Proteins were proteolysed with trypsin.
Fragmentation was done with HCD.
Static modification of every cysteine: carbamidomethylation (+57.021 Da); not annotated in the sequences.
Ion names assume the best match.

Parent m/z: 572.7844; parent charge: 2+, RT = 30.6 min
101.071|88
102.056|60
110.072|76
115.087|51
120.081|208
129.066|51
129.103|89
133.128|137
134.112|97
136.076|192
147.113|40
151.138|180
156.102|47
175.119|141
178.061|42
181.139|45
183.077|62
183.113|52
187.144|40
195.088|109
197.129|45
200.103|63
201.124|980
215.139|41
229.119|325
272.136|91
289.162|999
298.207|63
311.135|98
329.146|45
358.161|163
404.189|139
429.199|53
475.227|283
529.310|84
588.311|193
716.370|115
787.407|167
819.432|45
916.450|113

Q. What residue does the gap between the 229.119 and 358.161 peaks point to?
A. That is a gap of 129.042, so it matches glutamate (E) (residue mass 129.043).

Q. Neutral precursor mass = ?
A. 1143.554 Da [(m/z − 1.00728) × 2].

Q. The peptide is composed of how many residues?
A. Number of residues: 10.

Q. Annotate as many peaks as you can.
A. 101.071 = imm. Q; 102.056 = imm. E; 175.119 = y1; 200.103 = int. AQ; 201.124 = a2; 229.119 = b2; 272.136 = y2-NH3; 289.162 = y2; 311.135 = int. EAQ-H2O; 329.146 = int. EAQ; 358.161 = b3; 404.189 = y3; 429.199 = b4; 475.227 = y4; 588.311 = y5; 716.370 = y6; 787.407 = y7; 916.450 = y8

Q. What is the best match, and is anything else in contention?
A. DIEAQIAN(deam)NR - 0.98

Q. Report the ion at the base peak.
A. m/z 289.162 is labelled y2, which refers to the last 2 residues (NR), charge 1+.

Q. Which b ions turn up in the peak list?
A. b2, b3 and b4.